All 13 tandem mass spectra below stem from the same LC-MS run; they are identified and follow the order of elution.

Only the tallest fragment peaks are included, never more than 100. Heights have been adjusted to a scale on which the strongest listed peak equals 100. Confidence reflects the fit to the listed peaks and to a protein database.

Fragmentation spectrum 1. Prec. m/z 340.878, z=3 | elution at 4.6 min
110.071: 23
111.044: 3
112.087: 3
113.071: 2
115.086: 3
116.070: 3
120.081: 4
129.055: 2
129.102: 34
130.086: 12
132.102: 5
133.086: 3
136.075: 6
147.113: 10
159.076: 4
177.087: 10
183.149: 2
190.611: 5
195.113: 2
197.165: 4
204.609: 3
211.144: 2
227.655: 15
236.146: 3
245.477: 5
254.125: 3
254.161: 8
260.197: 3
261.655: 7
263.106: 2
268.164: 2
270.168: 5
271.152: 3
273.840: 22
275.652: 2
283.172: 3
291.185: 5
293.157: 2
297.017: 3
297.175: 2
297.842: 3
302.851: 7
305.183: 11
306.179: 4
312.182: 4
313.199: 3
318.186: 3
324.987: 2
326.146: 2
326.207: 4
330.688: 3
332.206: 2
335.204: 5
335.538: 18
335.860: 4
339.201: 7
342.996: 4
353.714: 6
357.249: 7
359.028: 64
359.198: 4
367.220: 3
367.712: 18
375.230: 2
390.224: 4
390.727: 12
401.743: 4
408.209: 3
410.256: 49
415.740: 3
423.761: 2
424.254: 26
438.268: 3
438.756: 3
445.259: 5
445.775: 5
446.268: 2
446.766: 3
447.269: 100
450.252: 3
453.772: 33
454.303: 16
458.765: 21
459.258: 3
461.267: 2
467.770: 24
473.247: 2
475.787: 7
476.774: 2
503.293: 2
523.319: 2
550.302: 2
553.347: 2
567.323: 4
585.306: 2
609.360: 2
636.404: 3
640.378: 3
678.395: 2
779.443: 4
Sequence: KITSHPPLK
Reliability: 0.90
PTMs: none | Share of listed intensity explained: 19% | Protein match: Janus kinase and microtubule-interacting protein 2 (JAKMIP2, Q96AA8)
What each peak is: 147.113 [y1], 260.197 [y2], 357.249 [y3], 454.303 [y4], 227.655 [y4++], 678.395 [y6], 779.443 [y7], 390.224 [y7++], 446.766 [y8++], 567.323 [b5], 129.102 [y1-H2O], 130.086 [y1-NH3], 326.207 [b3-NH3], 550.302 [b5-NH3], 275.652 [b5-NH3++], 335.204 [prec-NH3+++], 110.071 [imm. H]

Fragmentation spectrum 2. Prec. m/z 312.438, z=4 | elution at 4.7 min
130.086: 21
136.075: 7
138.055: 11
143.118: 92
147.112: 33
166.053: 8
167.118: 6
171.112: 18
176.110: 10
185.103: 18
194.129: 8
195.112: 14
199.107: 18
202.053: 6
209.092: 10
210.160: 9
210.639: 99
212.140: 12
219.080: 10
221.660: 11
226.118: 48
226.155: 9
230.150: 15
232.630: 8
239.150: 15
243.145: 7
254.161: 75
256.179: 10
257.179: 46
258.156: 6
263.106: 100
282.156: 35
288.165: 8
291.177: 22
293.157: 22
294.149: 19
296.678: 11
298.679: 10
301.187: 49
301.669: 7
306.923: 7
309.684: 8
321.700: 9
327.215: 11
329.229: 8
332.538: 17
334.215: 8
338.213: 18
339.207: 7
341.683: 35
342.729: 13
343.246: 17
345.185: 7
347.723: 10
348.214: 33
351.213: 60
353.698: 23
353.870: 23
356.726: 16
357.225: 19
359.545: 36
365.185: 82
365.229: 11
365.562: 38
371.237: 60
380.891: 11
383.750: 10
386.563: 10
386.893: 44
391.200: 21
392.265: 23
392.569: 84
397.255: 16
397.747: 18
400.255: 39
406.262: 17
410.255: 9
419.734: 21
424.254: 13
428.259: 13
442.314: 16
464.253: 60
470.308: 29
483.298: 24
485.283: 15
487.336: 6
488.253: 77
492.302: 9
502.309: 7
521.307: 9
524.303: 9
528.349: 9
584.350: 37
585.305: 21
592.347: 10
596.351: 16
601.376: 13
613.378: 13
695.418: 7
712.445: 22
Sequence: AVRTLNKVAM[Oxidation]K
Reliability: 0.99
PTMs: oxidation on M10 | Share of listed intensity explained: 34%
What each peak is: 147.112 [y1], 294.149 [y2], 365.185 [y3], 464.253 [y4], 232.630 [y4++], 592.347 [y5], 296.678 [y5++], 353.698 [y6++], 359.545 [y9+++], 392.569 [y10+++], 171.112 [b2], 327.215 [b3], 428.259 [b4], 130.086 [y1-NH3], 230.150 [y2-CH4SO], 301.187 [y3-CH4SO], 400.255 [y4-CH4SO], 528.349 [y5-CH4SO], 288.165 [y5-NH3++], 321.700 [y6-CH4SO++], 345.185 [y6-NH3++], 143.118 [a2], 357.225 [int VRT], 371.237 [int RTL], 470.308 [int VRTL], 485.283 [int RTLN]

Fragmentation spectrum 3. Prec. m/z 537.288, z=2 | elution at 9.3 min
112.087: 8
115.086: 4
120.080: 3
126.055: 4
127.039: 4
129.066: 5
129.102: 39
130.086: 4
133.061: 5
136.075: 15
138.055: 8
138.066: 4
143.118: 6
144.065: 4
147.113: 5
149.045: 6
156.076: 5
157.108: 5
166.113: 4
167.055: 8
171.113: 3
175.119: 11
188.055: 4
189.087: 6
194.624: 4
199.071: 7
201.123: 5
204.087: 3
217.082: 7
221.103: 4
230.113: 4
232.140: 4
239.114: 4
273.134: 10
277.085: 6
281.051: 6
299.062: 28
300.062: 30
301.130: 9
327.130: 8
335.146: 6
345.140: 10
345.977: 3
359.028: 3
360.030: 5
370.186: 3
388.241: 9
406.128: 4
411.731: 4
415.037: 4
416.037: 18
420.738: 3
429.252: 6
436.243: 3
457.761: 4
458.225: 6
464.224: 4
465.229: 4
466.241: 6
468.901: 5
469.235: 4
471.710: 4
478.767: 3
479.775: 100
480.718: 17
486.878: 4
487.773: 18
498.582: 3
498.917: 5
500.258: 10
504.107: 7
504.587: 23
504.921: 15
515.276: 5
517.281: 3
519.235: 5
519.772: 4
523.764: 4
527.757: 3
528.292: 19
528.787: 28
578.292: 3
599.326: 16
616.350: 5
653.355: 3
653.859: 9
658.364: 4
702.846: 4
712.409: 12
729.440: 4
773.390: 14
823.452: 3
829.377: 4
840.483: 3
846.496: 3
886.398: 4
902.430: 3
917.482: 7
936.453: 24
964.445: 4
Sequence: DTQLVERGR
Reliability: 0.99
PTMs: none | Share of listed intensity explained: 29% | Protein match: Death-inducer obliterator 1 (DIDO1, Q9BTC0)
What each peak is: 175.119 [y1], 232.140 [y2], 388.241 [y3], 517.281 [y4], 616.350 [y5], 729.440 [y6], 429.252 [y7++], 479.775 [y8++], 217.082 [b2], 345.140 [b3], 458.225 [b4], 157.108 [y1-H2O], 500.258 [y4-NH3], 599.326 [y5-NH3], 712.409 [y6-NH3], 420.738 [y7-NH3++], 199.071 [b2-H2O], 327.130 [b3-H2O], 189.087 [a2], 112.087 [imm. R-NH3]

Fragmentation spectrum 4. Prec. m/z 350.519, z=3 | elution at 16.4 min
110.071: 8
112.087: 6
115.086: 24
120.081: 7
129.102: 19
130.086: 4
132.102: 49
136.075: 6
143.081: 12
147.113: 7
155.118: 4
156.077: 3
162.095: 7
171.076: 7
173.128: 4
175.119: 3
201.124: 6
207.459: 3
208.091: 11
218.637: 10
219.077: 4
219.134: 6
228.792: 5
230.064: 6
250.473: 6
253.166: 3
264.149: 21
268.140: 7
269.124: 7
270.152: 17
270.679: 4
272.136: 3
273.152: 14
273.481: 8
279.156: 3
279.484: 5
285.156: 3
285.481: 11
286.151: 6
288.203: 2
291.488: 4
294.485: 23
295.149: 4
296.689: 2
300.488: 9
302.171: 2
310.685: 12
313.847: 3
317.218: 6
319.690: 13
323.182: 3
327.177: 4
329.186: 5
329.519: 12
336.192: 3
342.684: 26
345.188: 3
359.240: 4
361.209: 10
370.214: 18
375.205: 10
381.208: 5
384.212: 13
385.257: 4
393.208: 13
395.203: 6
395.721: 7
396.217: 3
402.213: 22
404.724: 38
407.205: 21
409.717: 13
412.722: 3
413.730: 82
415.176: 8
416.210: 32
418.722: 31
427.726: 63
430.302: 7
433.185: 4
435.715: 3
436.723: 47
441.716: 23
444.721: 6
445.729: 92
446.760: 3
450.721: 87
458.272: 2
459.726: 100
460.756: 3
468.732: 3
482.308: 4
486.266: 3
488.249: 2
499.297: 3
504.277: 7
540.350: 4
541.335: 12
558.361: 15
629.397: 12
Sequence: ERM[Oxidation]LRESL
Reliability: 0.99
PTMs: oxidation on M3 | Share of listed intensity explained: 30% | Protein match: Nuclear pore complex protein Nup155 (NUP155, O75694)
What each peak is: 132.102 [y1], 219.134 [y2], 504.277 [y4], 460.756 [y7++], 286.151 [b2], 433.185 [b3], 416.210 [b6++], 459.726 [b7++], 201.124 [y2-H2O], 486.266 [y4-H2O], 268.140 [b2-H2O], 269.124 [b2-NH3], 415.176 [b3-H2O], 208.091 [b3-H2O++], 342.684 [b5-H2O++], 407.205 [b6-H2O++], 450.721 [b7-H2O++], 329.186 [prec-CH4SO+++], 112.087 [imm. R-NH3]

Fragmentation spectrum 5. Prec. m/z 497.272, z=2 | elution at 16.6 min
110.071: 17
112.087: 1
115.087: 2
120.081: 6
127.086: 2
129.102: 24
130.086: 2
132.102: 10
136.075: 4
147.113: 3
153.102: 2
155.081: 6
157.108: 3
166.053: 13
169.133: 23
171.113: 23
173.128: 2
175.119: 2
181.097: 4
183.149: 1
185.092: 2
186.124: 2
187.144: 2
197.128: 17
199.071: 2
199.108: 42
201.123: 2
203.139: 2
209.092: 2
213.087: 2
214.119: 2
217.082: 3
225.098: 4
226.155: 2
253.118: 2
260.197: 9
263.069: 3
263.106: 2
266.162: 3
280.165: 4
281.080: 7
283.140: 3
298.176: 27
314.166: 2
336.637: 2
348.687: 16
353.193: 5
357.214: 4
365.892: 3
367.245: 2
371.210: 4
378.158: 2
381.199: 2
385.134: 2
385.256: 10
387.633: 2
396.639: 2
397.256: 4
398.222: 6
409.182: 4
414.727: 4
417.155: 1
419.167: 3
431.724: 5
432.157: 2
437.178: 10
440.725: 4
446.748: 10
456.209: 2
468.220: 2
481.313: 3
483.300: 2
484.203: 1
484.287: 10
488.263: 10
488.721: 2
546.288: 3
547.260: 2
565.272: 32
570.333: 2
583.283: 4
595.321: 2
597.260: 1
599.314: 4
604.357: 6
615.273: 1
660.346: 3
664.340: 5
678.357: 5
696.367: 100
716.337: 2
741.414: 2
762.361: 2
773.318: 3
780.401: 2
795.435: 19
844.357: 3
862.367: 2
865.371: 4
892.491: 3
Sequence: TPVPDSHKL
Reliability: 0.99
PTMs: none | Share of listed intensity explained: 66% | Protein match: Proteasome activator complex subunit 4 (PSME4, Q14997)
What each peak is: 132.102 [y1], 260.197 [y2], 397.256 [y3], 484.287 [y4], 599.314 [y5], 696.367 [y6], 348.687 [y6++], 795.435 [y7], 398.222 [y7++], 892.491 [y8], 446.748 [y8++], 199.108 [b2], 298.176 [b3], 431.724 [b8++], 678.357 [y6-H2O], 181.097 [b2-H2O], 280.165 [b3-H2O], 716.337 [b7-H2O], 171.113 [a2], 488.263 [prec-H2O++], 169.133 [int PV-CO], 185.092 [int PD-CO], 197.128 [int PV], 213.087 [int PD], 225.098 [int SH], 266.162 [int HK], 353.193 [int SHK], 437.178 [int PDSH], 468.220 [int DSHK], 565.272 [int PDSHK], 110.071 [imm. H]

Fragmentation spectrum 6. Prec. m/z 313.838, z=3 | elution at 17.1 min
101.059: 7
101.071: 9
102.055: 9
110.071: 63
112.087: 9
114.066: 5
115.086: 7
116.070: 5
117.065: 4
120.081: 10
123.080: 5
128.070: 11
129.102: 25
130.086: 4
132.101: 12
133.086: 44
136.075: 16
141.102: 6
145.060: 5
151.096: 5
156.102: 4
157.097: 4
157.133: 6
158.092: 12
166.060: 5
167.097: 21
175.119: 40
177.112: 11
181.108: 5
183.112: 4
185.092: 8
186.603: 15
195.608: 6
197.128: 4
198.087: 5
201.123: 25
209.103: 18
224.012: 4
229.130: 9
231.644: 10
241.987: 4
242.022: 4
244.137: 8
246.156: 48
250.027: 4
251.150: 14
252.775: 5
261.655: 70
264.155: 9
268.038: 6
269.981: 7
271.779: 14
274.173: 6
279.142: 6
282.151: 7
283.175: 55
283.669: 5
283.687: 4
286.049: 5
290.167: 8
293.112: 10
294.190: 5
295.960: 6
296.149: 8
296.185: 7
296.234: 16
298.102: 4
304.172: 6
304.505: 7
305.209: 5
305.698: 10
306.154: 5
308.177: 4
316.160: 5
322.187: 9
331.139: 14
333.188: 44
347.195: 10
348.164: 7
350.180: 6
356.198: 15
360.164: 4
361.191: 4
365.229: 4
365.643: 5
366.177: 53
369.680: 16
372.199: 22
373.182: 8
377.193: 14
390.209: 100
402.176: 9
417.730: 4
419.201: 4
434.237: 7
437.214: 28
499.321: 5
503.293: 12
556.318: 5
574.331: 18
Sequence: DLHALGSAR
Reliability: 0.99
PTMs: none | Share of listed intensity explained: 49% | Protein match: Ferritin light chain (FTL, P02792)
What each peak is: 175.119 [y1], 246.156 [y2], 333.188 [y3], 167.097 [y3++], 390.209 [y4], 195.608 [y4++], 503.293 [y5], 574.331 [y6], 356.198 [y7++], 366.177 [b3], 437.214 [b4], 158.092 [y1-NH3], 229.130 [y2-NH3], 316.160 [y3-NH3], 372.199 [y4-H2O], 373.182 [y4-NH3], 186.603 [y4-H2O++], 556.318 [y6-H2O], 347.195 [y7-H2O++], 348.164 [b3-H2O], 419.201 [b4-H2O], 201.123 [a2], 117.065 [int GS-CO], 145.060 [int GS], 181.108 [int HA-CO], 209.103 [int HA], 251.150 [int LH], 322.187 [int LHA], 110.071 [imm. H], 112.087 [imm. R-NH3]

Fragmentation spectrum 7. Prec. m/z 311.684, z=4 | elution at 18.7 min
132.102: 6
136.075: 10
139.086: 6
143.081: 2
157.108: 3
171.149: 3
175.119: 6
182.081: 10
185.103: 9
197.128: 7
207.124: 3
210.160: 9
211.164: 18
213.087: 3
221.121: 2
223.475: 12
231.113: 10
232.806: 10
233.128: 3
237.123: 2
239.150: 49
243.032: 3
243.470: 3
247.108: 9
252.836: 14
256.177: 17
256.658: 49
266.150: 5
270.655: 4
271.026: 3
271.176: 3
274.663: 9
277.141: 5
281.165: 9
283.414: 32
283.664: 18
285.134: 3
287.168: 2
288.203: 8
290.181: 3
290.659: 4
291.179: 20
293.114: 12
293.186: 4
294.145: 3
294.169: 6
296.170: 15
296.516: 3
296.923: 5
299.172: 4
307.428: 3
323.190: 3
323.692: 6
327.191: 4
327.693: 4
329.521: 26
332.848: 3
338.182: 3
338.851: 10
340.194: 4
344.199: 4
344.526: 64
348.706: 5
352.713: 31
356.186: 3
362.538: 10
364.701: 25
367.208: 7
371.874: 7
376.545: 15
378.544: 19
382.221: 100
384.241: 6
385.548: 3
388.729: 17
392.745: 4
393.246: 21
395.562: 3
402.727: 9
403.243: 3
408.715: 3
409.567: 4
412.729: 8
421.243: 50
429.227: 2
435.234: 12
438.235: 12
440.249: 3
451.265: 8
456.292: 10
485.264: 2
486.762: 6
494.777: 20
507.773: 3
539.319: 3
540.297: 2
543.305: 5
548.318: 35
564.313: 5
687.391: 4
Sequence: VRFHRPYRL
Reliability: 0.99
PTMs: none | Share of listed intensity explained: 38% | Protein match: Zinc finger protein 574 (ZNF574, Q6ZN55)
What each peak is: 132.102 [y1], 288.203 [y2], 451.265 [y3], 548.318 [y4], 274.663 [y4++], 352.713 [y5++], 421.243 [y6++], 281.165 [y6+++], 494.777 [y7++], 382.221 [y8+++], 256.177 [b2], 403.243 [b3], 270.655 [b4++], 348.706 [b5++], 232.806 [b5+++], 271.176 [y2-NH3], 266.150 [y4-NH3++], 687.391 [y5-NH3], 344.199 [y5-NH3++], 412.729 [y6-NH3++], 564.313 [y8-NH3++], 239.150 [b2-NH3], 340.194 [b5-NH3++], 307.428 [prec-NH3++++], 136.075 [imm. Y]

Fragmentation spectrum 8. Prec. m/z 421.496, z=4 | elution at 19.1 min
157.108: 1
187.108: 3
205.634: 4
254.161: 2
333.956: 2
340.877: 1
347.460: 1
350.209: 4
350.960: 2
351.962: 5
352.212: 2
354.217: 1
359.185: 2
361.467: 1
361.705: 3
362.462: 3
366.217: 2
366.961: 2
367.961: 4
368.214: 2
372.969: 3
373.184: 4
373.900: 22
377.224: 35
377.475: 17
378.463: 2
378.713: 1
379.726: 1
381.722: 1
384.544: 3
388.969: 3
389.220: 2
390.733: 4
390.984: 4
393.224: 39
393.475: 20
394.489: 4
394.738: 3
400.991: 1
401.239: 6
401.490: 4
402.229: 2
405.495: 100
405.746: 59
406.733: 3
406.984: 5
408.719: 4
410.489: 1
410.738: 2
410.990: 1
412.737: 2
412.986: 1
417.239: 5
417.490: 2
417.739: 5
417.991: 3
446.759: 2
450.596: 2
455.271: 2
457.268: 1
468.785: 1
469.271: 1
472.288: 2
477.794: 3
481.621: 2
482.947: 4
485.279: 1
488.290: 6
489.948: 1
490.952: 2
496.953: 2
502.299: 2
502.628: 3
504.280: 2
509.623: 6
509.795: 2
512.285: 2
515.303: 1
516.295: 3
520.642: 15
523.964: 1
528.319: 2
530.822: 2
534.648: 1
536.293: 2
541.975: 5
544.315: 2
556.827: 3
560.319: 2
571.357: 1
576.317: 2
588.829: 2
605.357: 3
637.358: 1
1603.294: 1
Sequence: RPRPGTGLGRVM[Oxidation]RTL
Reliability: 0.90
PTMs: oxidation on M12 | Share of listed intensity explained: 40% | Protein match: Transmembrane emp24 domain-containing protein 9 (TMED9, Q9BVK6)
What each peak is: 509.795 [y9++], 560.319 [y10++], 588.829 [y11++], 637.358 [y12++], 509.623 [y14+++], 254.161 [b2], 205.634 [b3++], 361.705 [b7++], 446.759 [b9++], 350.209 [b10+++], 472.288 [y4-CH4SO], 571.357 [y5-CH4SO], 477.794 [y9-CH4SO++], 528.319 [y10-CH4SO++], 556.827 [y11-CH4SO++], 605.357 [y12-CH4SO++], 516.295 [b10-NH3++], 405.495 [prec-CH4SO++++], 417.239 [prec-NH3++++], 405.746 [prec-CH4SO++++ M+1], 417.490 [prec-NH3++++ M+1]

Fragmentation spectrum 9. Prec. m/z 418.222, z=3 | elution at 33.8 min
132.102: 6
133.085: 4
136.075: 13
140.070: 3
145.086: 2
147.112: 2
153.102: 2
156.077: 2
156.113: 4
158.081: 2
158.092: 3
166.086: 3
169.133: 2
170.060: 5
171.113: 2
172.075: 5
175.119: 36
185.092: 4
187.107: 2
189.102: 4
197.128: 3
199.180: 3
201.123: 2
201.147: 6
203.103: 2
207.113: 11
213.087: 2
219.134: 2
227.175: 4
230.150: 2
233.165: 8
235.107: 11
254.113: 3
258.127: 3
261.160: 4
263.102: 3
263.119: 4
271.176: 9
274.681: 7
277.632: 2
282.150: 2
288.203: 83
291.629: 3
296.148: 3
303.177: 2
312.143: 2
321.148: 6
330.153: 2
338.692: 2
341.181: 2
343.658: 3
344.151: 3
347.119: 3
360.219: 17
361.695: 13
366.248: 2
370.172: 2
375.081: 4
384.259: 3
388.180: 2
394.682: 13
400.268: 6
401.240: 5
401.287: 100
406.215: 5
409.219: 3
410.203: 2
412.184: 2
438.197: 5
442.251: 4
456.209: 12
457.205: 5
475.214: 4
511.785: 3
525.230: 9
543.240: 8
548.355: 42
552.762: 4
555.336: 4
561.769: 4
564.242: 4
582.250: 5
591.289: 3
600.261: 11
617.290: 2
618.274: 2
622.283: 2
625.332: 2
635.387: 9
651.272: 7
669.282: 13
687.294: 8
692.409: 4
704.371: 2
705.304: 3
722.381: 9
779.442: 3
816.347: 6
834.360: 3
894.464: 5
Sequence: ETKDSGSFLLR
Reliability: 0.99
PTMs: none | Share of listed intensity explained: 60% | Protein match: Divergent protein kinase domain 2A (DIPK2A, Q8NDZ4)
What each peak is: 175.119 [y1], 288.203 [y2], 401.287 [y3], 201.147 [y3++], 548.355 [y4], 274.681 [y4++], 635.387 [y5], 692.409 [y6], 779.442 [y7], 894.464 [y8], 511.785 [y9++], 618.274 [b6], 705.304 [b7], 158.092 [y1-NH3], 271.176 [y2-NH3], 384.259 [y3-NH3], 213.087 [b2-H2O], 341.181 [b3-H2O], 456.209 [b4-H2O], 543.240 [b5-H2O], 600.261 [b6-H2O], 687.294 [b7-H2O], 344.151 [b7-H2O++], 834.360 [b8-H2O], 203.103 [a2], 199.180 [int LL-CO], 207.113 [int SF-CO], 227.175 [int LL], 230.150 [int TK], 233.165 [int FL-CO], 235.107 [int SF], 261.160 [int FL], 347.119 [int DSGS], 388.180 [int KDSG]

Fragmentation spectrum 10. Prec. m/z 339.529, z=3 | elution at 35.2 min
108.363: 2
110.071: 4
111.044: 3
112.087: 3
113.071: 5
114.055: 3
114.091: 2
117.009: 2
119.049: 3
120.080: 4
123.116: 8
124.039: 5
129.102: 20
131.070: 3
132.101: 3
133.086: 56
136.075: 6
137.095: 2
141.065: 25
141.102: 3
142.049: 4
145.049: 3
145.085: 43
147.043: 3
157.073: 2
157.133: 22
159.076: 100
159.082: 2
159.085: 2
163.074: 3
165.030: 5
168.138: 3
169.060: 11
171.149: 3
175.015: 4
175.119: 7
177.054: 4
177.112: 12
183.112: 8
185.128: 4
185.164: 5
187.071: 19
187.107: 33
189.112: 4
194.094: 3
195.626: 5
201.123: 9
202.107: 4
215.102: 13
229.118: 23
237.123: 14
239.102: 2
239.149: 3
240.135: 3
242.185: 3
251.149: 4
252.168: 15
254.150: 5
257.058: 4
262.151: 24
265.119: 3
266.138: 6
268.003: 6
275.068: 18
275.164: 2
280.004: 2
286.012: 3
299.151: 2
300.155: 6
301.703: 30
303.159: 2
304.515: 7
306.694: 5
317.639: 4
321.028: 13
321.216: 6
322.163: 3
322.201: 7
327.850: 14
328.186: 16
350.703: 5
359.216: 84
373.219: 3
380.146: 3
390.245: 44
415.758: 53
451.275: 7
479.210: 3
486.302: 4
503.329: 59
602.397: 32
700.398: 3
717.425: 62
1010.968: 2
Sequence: DAIDVLKSR
Reliability: 0.99
PTMs: none | Share of listed intensity explained: 62% | Protein match: DNA-dependent protein kinase catalytic subunit (PRKDC, P78527)
What each peak is: 175.119 [y1], 262.151 [y2], 390.245 [y3], 195.626 [y3++], 503.329 [y4], 252.168 [y4++], 602.397 [y5], 301.703 [y5++], 717.425 [y6], 359.216 [y6++], 415.758 [y7++], 451.275 [y8++], 187.071 [b2], 300.155 [b3], 373.219 [y3-NH3], 486.302 [y4-NH3], 700.398 [y6-NH3], 350.703 [y6-NH3++], 169.060 [b2-H2O], 159.076 [a2], 157.133 [int AI-CO], 185.128 [int AI], 187.107 [int DV-CO], 201.123 [int ID-CO], 215.102 [int DV], 229.118 [int ID], 242.185 [int LK], 328.186 [int IDV], 112.087 [imm. R-NH3]

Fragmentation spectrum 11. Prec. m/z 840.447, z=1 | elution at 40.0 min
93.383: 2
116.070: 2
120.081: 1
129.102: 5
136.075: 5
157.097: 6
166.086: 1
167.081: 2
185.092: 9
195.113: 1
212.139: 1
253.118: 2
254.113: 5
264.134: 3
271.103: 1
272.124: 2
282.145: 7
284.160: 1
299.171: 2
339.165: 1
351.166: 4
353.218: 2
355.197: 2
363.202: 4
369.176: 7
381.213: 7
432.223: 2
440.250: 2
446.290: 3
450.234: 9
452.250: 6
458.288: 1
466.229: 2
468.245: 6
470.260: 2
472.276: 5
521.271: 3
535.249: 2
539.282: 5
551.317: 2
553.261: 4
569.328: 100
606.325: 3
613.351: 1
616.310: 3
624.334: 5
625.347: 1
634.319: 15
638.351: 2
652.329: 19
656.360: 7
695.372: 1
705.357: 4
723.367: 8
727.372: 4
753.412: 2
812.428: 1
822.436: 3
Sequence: SPSPPSVAV
Reliability: 0.99
PTMs: none | Share of listed intensity explained: 75% | Protein match: E3 ubiquitin-protein ligase COP1 (COP1, Q8NHY2)
What each peak is: 472.276 [y5], 569.328 [y6], 656.360 [y7], 753.412 [y8], 185.092 [b2], 272.124 [b3], 369.176 [b4], 466.229 [b5], 553.261 [b6], 652.329 [b7], 723.367 [b8], 551.317 [y6-H2O], 638.351 [y7-H2O], 351.166 [b4-H2O], 535.249 [b6-H2O], 634.319 [b7-H2O], 705.357 [b8-H2O], 157.097 [a2], 624.334 [a7], 695.372 [a8], 822.436 [prec-H2O], 195.113 [int PP], 264.134 [int PSP-H2O], 282.145 [int PSP], 284.160 [int PSV], 355.197 [int PSVA], 381.213 [int PPSV], 452.250 [int PPSVA]

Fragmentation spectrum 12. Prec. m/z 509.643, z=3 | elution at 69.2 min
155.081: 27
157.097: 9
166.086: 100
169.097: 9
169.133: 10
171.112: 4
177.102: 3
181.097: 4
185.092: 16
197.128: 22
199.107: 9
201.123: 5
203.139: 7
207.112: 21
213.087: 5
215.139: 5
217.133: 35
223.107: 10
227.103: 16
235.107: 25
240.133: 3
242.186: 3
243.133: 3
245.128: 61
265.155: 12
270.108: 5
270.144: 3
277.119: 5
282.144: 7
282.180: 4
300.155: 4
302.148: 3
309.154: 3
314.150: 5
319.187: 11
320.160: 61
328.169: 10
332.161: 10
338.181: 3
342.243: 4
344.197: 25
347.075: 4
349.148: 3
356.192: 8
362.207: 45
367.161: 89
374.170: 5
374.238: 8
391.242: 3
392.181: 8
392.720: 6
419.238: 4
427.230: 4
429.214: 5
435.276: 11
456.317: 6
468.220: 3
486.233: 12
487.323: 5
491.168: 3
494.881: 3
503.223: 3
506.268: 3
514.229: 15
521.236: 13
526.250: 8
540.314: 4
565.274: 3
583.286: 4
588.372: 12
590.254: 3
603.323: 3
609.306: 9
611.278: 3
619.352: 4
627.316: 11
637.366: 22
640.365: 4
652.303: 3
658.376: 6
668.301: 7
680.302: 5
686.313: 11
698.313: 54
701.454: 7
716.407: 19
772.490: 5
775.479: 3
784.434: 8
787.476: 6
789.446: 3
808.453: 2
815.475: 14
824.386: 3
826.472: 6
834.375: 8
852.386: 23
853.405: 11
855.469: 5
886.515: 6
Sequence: EKVSTLPAITLKLGG
Reliability: 0.90
PTMs: none | Share of listed intensity explained: 6% | Protein match: Cathepsin D (CTSD, P07339)
What each peak is: 374.238 [y4], 487.323 [y5], 588.372 [y6], 701.454 [y7], 772.490 [y8], 435.276 [y9++], 658.376 [b6], 826.472 [b8], 240.133 [b2-H2O], 640.365 [b6-H2O], 808.453 [b8-H2O]

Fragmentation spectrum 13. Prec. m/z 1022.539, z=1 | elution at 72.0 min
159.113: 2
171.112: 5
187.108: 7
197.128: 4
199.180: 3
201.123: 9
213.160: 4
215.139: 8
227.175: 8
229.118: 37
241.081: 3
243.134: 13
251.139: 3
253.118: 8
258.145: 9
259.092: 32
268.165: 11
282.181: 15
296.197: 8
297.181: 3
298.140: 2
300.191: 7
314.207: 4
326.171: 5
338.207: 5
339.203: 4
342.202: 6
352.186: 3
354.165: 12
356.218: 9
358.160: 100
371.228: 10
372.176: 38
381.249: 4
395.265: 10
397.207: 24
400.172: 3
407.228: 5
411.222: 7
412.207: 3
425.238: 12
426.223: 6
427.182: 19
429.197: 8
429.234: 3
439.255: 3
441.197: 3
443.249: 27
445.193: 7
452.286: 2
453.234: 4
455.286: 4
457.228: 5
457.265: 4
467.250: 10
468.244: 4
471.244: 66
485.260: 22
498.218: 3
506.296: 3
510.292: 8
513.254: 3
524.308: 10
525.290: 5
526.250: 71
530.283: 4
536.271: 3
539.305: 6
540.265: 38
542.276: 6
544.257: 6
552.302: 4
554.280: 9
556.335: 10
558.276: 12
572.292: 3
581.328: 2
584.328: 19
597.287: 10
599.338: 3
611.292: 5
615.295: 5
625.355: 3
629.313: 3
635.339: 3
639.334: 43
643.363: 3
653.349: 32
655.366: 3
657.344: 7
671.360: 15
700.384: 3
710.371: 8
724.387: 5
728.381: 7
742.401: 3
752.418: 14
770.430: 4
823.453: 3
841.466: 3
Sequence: VEEILSVAY
Reliability: 0.99
PTMs: none | Share of listed intensity explained: 47% | Protein match: Nucleolar RNA helicase 2 (DDX21, Q9NR30)
What each peak is: 253.118 [y2], 352.186 [y3], 552.302 [y5], 229.118 [b2], 358.160 [b3], 471.244 [b4], 584.328 [b5], 671.360 [b6], 770.430 [b7], 841.466 [b8], 453.234 [b4-H2O], 653.349 [b6-H2O], 752.418 [b7-H2O], 823.453 [b8-H2O], 201.123 [a2], 443.249 [a4], 556.335 [a5], 643.363 [a6], 258.145 [int SVA], 282.181 [int LSV-H2O], 296.197 [int ILS-H2O], 300.191 [int LSV], 314.207 [int ILS], 338.207 [int EIL-H2O], 354.165 [int EEI-H2O], 356.218 [int EIL], 371.228 [int LSVA], 372.176 [int EEI], 485.260 [int EEIL]

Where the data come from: This one is from Homo sapiens. The sample: strain: LP-1; material: cell line MHC class I immunopeptides; extract: sequential acetonitrile elution (mix). No enzymatic digestion preceded the measurement of these peptides. Instrument: Q Exactive; fragmentation: HCD.